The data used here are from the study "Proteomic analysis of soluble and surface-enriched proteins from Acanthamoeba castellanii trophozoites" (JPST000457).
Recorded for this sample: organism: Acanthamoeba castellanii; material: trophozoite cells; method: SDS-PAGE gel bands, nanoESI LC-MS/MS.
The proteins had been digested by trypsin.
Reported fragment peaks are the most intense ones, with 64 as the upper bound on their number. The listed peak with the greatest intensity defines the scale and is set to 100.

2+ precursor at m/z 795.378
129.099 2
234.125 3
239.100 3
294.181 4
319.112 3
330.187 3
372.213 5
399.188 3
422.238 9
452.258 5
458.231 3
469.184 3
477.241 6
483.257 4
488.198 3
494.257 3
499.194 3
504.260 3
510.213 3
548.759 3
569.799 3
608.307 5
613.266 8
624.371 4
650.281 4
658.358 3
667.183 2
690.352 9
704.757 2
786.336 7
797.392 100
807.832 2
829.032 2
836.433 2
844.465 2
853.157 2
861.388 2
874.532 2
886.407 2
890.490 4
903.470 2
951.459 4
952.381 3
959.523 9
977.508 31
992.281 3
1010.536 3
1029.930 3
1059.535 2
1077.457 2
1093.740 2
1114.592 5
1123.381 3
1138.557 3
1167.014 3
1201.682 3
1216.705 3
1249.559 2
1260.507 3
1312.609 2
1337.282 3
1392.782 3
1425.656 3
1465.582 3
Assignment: TSADTHSTVHTASFK
Confidence: fairly high, 90%
Modified residues: none
Calculated mass: 1588.7481 Da
Matched intensity: 21%
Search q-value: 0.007
Residues whose order the peaks leave open: T1-D4, T5-H6, T8-V9, H10-T11, A12-S13, F14-K15
Labelled peaks: y2 at 294.181 | y4 at 452.258 | y11 2+ at 608.307 | b6 at 613.266 | y6 at 690.352 | y8 at 890.490 | y9 at 977.508 | y12-H2O at 1312.609 | b14-H2O at 1425.656